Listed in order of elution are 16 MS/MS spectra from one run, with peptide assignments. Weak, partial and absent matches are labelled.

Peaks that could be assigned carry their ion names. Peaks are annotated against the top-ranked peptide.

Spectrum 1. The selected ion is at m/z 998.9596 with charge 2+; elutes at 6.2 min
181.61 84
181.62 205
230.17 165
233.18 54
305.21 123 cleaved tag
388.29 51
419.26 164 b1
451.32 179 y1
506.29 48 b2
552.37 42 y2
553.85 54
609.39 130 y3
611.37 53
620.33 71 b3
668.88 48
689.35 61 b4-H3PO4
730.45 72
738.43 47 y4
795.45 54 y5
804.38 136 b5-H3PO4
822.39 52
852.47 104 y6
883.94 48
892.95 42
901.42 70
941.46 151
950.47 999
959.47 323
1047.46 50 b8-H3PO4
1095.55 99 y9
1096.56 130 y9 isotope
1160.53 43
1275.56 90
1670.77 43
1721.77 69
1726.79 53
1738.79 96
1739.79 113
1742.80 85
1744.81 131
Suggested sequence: [+304.2071]-NSNS[+79.9663]DGGEGGEGTK[+304.2071]
Chance of being right: 0.99
Other contenders: none
Calculated mass: 1995.9032 Da; Precursor error: +0.7 ppm; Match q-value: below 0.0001; Organism: Homo sapiens

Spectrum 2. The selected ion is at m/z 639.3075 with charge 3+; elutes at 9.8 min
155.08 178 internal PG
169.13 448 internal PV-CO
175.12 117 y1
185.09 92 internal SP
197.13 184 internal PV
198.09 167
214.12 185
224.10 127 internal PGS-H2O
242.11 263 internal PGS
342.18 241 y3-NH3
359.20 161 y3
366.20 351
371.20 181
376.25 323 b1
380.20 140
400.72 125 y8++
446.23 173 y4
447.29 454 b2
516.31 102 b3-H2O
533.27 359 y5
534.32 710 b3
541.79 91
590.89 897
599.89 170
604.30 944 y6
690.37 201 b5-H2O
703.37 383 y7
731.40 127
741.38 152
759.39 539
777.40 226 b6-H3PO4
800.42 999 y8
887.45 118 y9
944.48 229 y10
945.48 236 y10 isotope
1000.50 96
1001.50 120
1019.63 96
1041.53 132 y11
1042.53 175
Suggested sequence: [+304.2071]-AASSSS[+79.9663]PGSPVASSPSR
Chance of being right: 0.45
Other contenders: [+304.2071]-AASS[+79.9663]SSPGSPVASSPSR (confidence 0.30); [+304.2071]-AASSS[+79.9663]SPGSPVASSPSR (confidence 0.20)
These differ only in where the modification sits.
Organism: Homo sapiens

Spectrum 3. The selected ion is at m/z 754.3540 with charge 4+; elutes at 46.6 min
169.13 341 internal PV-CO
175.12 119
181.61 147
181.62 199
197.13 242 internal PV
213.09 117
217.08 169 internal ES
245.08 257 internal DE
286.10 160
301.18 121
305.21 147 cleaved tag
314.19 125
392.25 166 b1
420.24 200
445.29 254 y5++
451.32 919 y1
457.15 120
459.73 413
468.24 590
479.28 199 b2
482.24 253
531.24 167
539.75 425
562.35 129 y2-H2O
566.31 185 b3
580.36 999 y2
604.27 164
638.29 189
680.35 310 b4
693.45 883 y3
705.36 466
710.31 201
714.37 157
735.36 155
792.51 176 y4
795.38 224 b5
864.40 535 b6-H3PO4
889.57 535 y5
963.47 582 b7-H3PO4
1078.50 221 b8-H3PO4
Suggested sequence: [+304.2071]-SSSNDS[+79.9663]VDEETAESDTSPVLEK[+304.2071]
Chance of being right: 0.98
Other contenders: none
Calculated mass: 3013.3786 Da; Precursor error: +2.8 ppm; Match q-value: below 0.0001; Organism: Homo sapiens

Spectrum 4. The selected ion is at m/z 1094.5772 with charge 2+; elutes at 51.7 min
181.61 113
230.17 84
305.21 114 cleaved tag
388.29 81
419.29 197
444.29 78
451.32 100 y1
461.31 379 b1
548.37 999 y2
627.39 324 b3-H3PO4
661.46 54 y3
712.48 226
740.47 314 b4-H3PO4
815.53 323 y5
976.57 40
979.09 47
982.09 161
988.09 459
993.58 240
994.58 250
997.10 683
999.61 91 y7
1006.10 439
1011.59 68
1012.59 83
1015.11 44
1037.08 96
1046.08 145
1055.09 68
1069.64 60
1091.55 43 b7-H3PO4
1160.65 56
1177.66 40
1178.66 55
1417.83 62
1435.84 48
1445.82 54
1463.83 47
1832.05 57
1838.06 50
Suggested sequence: [+304.2071]-RPS[+79.9663]LPSS[+79.9663]PSPGLPK[+304.2071]
Chance of being right: 0.40
Other contenders: [+304.2071]-RPS[+79.9663]LPSSPS[+79.9663]PGLPK[+304.2071] (confidence 0.20); [+304.2071]-RPS[+79.9663]LPS[+79.9663]SPSPGLPK[+304.2071] (confidence 0.15); [+304.2071]-RPSLPSS[+79.9663]PS[+79.9663]PGLPK[+304.2071] (confidence 0.10)
These differ only in where the modification sits.
Organism: Homo sapiens

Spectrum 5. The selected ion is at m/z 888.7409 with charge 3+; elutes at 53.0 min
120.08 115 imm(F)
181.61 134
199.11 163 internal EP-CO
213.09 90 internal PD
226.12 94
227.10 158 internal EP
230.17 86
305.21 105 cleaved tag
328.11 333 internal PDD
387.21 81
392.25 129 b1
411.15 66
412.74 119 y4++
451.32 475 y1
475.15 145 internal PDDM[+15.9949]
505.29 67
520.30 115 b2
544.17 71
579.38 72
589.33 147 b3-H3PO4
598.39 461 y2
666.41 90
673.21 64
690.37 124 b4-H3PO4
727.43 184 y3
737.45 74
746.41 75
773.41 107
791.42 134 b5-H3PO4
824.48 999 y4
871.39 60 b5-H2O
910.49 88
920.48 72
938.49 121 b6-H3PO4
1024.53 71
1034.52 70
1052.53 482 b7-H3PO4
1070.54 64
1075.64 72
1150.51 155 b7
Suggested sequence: [+304.2071]-SQS[+79.9663]TTFNPDDM[+15.9949]SEPEFK[+304.2071]
Chance of being right: 0.80
Other contenders: [+304.2071]-SQST[+79.9663]TFNPDDM[+15.9949]SEPEFK[+304.2071] (confidence 0.10); [+304.2071]-SQSTT[+79.9663]FNPDDM[+15.9949]SEPEFK[+304.2071] (confidence 0.05)
These differ only in where the modification sits.
Organism: Homo sapiens

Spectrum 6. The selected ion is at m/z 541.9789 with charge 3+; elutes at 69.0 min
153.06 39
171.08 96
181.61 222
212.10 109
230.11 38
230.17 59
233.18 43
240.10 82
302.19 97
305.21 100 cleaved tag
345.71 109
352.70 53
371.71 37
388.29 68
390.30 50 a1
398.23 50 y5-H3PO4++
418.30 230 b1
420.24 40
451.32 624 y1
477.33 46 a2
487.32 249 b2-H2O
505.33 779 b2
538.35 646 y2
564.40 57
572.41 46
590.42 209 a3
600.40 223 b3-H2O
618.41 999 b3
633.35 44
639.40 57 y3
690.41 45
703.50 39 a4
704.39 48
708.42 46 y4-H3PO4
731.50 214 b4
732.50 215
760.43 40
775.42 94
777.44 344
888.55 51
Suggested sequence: [+304.2071]-LSLLSS[+79.9663]TSK[+304.2071]
Chance of being right: 0.60
Other contenders: [+304.2071]-LSLLS[+79.9663]STSK[+304.2071] (confidence 0.40)
These differ only in where the modification sits.

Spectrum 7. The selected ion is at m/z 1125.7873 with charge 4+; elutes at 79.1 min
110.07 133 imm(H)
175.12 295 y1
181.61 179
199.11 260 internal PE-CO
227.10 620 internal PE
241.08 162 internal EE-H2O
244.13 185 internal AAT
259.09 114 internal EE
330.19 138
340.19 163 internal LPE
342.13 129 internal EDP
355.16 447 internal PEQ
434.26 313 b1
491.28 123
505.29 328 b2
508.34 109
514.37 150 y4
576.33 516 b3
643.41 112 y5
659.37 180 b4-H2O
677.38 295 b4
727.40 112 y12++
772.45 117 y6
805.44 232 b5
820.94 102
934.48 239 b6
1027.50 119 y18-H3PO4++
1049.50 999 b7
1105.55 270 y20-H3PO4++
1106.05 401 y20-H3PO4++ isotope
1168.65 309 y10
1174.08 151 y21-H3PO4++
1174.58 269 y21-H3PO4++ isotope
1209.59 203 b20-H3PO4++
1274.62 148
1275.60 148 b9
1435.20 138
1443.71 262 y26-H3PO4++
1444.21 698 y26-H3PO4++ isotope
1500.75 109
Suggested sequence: [+304.2071]-EAATQEDPEQLPELEAHGVS[+79.9663]ESEGEERPVAEEEILLR
Chance of being right: 0.50
Other contenders: [+304.2071]-EAATQEDPEQLPELEAHGVSES[+79.9663]EGEERPVAEEEILLR (confidence 0.50)
These differ only in where the modification sits.
Organism: Homo sapiens

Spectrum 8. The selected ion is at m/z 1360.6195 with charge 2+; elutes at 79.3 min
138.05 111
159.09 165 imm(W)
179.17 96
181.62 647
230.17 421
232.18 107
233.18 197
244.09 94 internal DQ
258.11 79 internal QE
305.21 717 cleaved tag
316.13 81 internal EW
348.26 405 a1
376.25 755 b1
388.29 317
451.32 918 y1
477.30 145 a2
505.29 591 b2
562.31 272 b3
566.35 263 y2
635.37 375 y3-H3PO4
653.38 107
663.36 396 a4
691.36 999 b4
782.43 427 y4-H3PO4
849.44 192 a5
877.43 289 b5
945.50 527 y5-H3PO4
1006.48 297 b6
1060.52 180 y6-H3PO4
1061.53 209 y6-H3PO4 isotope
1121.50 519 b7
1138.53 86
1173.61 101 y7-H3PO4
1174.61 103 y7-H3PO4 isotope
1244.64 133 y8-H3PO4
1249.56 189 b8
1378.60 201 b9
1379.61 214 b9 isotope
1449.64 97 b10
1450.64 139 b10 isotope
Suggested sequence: [+304.2071]-AEGEWEDQEALDYFS[+79.9663]DK[+304.2071]
Chance of being right: 0.99
Other contenders: none
Calculated mass: 2719.2188 Da; Precursor error: +2.1 ppm; Organism: Homo sapiens

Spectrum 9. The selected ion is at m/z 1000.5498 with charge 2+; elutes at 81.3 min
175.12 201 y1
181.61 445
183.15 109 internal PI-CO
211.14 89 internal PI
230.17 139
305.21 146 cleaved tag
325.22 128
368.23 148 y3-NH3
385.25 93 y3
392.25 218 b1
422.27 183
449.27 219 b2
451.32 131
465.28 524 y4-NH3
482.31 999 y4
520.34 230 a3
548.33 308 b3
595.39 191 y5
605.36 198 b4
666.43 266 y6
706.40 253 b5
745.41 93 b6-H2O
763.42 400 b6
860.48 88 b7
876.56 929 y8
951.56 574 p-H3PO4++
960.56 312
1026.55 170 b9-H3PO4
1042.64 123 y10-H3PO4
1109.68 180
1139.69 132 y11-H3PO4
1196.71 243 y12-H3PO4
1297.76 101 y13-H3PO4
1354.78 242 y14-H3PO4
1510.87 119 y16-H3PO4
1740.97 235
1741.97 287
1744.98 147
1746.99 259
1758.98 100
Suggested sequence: [+304.2071]-SGVGTGPPS[+79.9663]PIALPPLR
Chance of being right: 0.99
Other contenders: none
Calculated mass: 1999.0828 Da; Precursor error: +1.1 ppm; Organism: Homo sapiens

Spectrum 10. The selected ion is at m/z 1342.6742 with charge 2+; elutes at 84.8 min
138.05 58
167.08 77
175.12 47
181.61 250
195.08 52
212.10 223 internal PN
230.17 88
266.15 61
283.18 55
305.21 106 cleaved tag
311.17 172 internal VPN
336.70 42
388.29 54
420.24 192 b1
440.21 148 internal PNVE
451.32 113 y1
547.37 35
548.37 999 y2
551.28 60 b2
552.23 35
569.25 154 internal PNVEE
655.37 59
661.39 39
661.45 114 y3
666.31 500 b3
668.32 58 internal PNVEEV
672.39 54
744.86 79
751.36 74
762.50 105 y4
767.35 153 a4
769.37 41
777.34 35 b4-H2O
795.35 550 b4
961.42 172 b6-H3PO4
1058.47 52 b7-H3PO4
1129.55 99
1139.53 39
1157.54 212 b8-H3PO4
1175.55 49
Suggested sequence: [+304.2071]-DMDEPS[+79.9663]PVPNVEEVTLPK[+304.2071]
Chance of being right: 0.98
Other contenders: none
Calculated mass: 2683.3313 Da; Precursor error: +0.9 ppm; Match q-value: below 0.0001; Organism: Homo sapiens

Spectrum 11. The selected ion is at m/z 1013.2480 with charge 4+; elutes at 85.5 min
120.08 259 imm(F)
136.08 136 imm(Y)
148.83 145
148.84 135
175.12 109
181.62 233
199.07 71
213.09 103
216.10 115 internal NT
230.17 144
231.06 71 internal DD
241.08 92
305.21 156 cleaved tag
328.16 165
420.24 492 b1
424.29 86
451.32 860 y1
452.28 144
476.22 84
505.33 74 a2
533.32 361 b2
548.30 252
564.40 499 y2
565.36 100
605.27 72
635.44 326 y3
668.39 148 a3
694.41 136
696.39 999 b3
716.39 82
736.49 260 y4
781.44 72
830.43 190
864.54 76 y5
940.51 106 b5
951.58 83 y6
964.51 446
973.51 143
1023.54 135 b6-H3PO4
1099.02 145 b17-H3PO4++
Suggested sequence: [+304.2071]-DLYPFT[+79.9663]VNTSNQGSRDDLSTNGGFQSQTAIK[+304.2071]
Chance of being right: 0.35
Other contenders: [+304.2071]-DLYPFTVNTS[+79.9663]NQGSRDDLSTNGGFQSQTAIK[+304.2071] (confidence 0.20); [+304.2071]-DLYPFTVNTSNQGS[+79.9663]RDDLSTNGGFQSQTAIK[+304.2071] (confidence 0.20); [+304.2071]-DLYPFTVNT[+79.9663]SNQGSRDDLSTNGGFQSQTAIK[+304.2071] (confidence 0.10)
These differ only in where the modification sits.
Organism: Homo sapiens

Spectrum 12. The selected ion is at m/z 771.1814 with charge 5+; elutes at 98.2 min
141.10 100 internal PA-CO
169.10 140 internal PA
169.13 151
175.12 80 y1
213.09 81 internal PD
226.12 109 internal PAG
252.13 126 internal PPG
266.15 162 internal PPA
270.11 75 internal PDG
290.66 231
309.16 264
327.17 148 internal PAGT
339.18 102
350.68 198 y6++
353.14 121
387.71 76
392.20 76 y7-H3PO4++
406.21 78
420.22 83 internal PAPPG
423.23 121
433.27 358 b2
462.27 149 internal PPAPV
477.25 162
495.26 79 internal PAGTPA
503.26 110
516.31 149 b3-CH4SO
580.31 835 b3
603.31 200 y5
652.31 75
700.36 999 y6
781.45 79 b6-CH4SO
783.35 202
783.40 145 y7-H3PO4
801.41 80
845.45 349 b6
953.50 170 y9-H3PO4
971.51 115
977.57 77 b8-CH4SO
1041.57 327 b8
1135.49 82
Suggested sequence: [+304.2071]-GAM[+15.9949]PPAPVPAGTPAPPGPATMMPDGTLGLT[+79.9663]PPTTER
Chance of being right: 0.60
Other contenders: [+304.2071]-GAM[+15.9949]PPAPVPAGT[+79.9663]PAPPGPATMMPDGTLGLTPPTTER (confidence 0.15); [+304.2071]-GAM[+15.9949]PPAPVPAGTPAPPGPATMMPDGT[+79.9663]LGLTPPTTER (confidence 0.10)
These differ only in where the modification sits.
Organism: Homo sapiens

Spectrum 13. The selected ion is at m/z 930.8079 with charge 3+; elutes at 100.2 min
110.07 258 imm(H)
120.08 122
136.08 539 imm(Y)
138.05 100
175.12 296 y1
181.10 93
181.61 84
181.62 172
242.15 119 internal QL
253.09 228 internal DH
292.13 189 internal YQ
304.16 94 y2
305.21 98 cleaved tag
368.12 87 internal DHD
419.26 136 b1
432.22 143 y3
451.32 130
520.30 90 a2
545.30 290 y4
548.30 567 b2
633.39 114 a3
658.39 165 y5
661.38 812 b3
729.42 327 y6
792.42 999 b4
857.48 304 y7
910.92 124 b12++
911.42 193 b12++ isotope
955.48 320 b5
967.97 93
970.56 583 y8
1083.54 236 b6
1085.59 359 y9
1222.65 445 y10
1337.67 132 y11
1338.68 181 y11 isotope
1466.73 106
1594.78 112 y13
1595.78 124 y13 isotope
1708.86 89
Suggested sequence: [+304.2071]-NELMYQLEQDHDLQAILQER
Chance of being right: 0.99
Other contenders: none
Calculated mass: 2789.3979 Da; Precursor error: +1.4 ppm; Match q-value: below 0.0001; Organism: Homo sapiens

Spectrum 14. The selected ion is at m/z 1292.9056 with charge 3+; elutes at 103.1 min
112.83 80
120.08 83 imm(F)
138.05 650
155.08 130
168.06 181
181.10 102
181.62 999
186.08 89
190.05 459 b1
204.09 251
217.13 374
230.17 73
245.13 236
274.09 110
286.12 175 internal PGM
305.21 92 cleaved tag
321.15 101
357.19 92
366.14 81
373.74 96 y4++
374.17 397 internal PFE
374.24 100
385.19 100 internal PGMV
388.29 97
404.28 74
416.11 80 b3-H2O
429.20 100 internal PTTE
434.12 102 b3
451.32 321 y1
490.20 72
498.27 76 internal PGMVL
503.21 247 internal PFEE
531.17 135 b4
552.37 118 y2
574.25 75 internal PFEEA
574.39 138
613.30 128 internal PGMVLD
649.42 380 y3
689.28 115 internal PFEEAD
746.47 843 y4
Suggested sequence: [+42.0106]-M[+15.9949]EDPFEEADQPTTEPGMVLDSVEAGDTT[+79.9663]PPTK[+304.2071]
Chance of being right: 0.45
Other contenders: [+42.0106]-M[+15.9949]EDPFEEADQPTTEPGMVLDSVEAGDT[+79.9663]TPPTK[+304.2071] (confidence 0.10)
These differ only in where the modification sits.

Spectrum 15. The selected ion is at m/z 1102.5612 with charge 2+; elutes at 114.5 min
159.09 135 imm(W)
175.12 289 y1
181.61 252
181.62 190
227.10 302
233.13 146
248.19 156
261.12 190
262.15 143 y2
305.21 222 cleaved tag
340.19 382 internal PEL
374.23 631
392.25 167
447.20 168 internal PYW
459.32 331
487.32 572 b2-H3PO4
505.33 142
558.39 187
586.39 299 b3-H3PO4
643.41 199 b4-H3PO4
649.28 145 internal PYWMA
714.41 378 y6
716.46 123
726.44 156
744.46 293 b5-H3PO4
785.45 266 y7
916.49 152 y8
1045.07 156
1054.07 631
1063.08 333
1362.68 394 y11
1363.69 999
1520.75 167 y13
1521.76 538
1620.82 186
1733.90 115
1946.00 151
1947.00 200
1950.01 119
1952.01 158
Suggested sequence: [+304.2071]-S[+79.9663]LVGTPYWMAPELISR
Chance of being right: 0.99
Other contenders: none
Calculated mass: 2203.1073 Da; Precursor error: +0.2 ppm; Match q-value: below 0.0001; Organism: Homo sapiens

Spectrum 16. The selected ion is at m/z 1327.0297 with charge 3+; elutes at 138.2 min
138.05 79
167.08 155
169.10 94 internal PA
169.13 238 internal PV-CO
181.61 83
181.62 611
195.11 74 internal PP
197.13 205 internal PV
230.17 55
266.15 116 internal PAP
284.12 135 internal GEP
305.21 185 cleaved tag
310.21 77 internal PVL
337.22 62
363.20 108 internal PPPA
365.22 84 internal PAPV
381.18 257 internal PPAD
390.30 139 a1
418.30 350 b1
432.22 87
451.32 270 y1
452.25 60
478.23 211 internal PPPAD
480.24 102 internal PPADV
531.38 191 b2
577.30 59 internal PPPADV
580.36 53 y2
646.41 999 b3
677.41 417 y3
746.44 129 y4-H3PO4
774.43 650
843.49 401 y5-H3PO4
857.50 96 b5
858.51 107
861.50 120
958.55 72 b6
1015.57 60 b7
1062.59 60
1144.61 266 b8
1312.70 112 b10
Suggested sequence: [+304.2071]-ILDPNTGEPAPVLSSPPPADVSTFLAFPS[+79.9663]PEK[+304.2071]
Chance of being right: 0.85
Other contenders: none
Calculated mass: 3978.0564 Da; Precursor error: +2.7 ppm; Organism: Homo sapiens

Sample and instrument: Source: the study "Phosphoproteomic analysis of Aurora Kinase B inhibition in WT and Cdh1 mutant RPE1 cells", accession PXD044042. Material from Homo sapiens was analysed. Sample details: strain: RPE1; material: cells; tmt mix: wild type and Cdh1 mutant, barasertib and untreated. The proteins had been digested by trypsin. Fragmentation: HCD; instrument: Orbitrap Eclipse.